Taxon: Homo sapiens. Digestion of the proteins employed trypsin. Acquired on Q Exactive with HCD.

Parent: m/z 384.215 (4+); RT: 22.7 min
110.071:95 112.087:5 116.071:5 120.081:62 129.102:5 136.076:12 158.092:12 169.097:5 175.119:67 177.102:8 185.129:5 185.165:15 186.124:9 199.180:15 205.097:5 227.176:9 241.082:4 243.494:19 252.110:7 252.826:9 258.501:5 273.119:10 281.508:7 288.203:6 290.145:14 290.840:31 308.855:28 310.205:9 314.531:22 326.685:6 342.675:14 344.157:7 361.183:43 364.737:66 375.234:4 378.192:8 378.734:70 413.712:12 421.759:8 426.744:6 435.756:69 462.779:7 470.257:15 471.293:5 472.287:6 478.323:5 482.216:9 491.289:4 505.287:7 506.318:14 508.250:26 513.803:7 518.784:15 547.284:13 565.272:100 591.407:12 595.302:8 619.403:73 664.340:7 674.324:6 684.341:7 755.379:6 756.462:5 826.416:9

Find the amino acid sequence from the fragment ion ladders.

The 4+ precursor at m/z 384.215 corresponds to a neutral mass of 1532.831 Da.

y-ion ladder, read starting at the C-terminus, from H2O plus a proton (19.018):
y1 175.119: +156.101 = R
y2 290.145: +115.026 = D
y3 361.183: +71.038 = A
y4 508.250: +147.067 = F
y5 565.272: +57.022 = G
y6 664.340: +99.068 = V
Delta (MH+ - last y): 869.50 = a gap that this step does not resolve

b ions in order from the N-terminus, measured from a proton (1.007):
b(n) 506.318: +505.311 = a gap that this step does not resolve
b(n) 619.403: +113.085 = L/I
b(n) 756.462: +137.059 = H

Across the two ladders, b 756.462 to the complement of y 664.340: 114.04 = N

Together the steps give (505.311 Da)LHNVGFADR, with each open stretch written as its mass. L = Leu or Ile.

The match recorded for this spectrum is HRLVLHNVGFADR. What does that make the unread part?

Gap 505.311 -> HRLV (505.313)
Total: 1532.832 Da calculated, 1532.831 Da from the precursor.

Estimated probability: 99%
Annotation:
  565.272 y_5
  110.071 imm. H
  619.403 b_5
  378.734 b_6²⁺
  435.756 b_7²⁺
  175.119 y_1
  120.081 imm. F
  361.183 y_3
  290.840 b_7³⁺
  508.250 y_4
  506.318 b_4
  290.145 y_2
  591.407 a_5
  158.092 y_1-NH3
  273.119 y_2-NH3
  252.826 b_6³⁺
  310.205 b_5²⁺
  177.102 internal-GF-CO
  513.803 b_9²⁺
  344.157 y_3-NH3
  252.110 internal-HN
  505.287 b_9-NH3²⁺
  664.340 y_6
  478.323 a_4
  112.087 imm. R-NH3
  205.097 internal-GF
  756.462 b_6